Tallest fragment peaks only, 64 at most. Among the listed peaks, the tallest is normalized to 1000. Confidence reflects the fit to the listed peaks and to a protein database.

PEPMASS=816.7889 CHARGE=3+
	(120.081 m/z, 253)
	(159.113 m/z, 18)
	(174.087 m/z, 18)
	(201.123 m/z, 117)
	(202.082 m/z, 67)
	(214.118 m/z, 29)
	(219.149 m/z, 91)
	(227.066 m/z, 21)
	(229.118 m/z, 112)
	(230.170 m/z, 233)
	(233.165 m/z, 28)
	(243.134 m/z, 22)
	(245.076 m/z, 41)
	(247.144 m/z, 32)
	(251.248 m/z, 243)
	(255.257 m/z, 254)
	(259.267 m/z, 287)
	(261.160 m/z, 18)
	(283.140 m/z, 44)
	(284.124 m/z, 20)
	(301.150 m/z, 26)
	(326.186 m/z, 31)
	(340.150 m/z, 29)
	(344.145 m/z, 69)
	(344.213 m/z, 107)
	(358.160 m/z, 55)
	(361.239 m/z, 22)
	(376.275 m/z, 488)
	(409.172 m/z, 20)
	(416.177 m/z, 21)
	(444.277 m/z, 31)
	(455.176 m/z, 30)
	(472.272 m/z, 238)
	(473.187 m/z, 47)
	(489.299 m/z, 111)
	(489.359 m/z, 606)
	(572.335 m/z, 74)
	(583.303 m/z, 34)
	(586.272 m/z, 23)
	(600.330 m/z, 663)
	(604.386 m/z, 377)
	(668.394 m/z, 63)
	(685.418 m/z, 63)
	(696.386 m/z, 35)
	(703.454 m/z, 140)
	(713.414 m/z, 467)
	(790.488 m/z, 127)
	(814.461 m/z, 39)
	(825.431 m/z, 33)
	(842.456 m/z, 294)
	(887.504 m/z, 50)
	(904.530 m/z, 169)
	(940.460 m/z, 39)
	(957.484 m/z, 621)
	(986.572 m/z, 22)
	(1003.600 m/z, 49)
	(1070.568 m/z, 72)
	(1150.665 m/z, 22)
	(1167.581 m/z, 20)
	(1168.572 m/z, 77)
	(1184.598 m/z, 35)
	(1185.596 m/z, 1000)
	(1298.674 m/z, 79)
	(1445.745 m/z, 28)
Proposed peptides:
1. [TMT6plex]-NQQLQ[Deamidated]DLDLFVNSVDLK[TMT6plex], 50%
2. [TMT6plex]-NQQLQ[Deamidated]DLDIFVNSVDIK[TMT6plex], 50%
The I/L forms fit the peaks equally well.
Neutral mass: 2447.345 Da
Peak annotations, taking the likeliest candidate: 376.28 y1, 489.36 y2, 604.39 y3, 703.45 y4, 790.49 y5, 904.53 y6, 1003.60 y7, 1150.67 y8, 344.21 b1, 472.27 b2, 600.33 b3, 713.41 b4, 842.46 b5, 957.48 b6, 1070.57 b7, 1185.60 b8, 1298.67 b9, 1445.75 b10, 887.50 y6-17, 986.57 y7-17, 583.30 b3-17, 696.39 b4-17, 825.43 b5-17, 940.46 b6-17, 1167.58 b8-18, 1168.57 b8-17, 444.28 a2, 572.34 a3, 685.42 a4, 814.46 a5, 174.09 int. NS-28, 201.12 int. DL-28, 202.08 int. NS, 214.12 int. VN, 219.15 int. FV-28, 229.12 int. DL, 233.17 int. LF-28, 243.13 int. LQ[Deamidated], 245.08 int. Q[Deamidated]D, 247.14 int. FV, 261.16 int. LF, 283.14 int. VNS-18, 301.15 int. VNS, 344.15 int. DLD, 358.16 int. LQ[Deamidated]D, 416.18 int. NSVD, 473.19 int. Q[Deamidated]DLD, 120.08 immonium F, 230.17 cleaved tag

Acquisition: The sample analysed here came from Lathyrus oleraceus subsp. oleraceus. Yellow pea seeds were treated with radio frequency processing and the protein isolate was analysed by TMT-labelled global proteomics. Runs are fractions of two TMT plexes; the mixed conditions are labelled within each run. Sample conditions: material: seed protein isolate. The protein sample was treated with trypsin for digestion. Mass spectrometer used: Q Exactive.